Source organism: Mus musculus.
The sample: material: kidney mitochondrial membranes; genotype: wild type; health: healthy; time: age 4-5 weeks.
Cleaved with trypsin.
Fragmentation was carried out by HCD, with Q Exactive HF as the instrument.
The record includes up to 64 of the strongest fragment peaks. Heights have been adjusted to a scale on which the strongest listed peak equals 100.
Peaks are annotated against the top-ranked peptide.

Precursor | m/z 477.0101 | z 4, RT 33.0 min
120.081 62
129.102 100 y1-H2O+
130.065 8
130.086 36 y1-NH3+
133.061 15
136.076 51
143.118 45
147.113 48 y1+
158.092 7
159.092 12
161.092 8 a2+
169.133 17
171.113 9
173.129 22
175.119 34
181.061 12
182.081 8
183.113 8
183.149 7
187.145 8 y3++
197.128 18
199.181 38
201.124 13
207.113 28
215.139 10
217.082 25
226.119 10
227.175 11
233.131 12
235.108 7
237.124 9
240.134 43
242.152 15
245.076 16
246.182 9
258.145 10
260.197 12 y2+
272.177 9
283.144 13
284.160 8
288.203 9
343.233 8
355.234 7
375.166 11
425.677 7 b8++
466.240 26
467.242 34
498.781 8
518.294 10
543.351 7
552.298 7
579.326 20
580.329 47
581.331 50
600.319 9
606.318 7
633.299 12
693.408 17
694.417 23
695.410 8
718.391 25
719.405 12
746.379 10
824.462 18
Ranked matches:
1. TSTDHGHNLQTVQLLIK [0.60]
2. another sequence or form [0.40]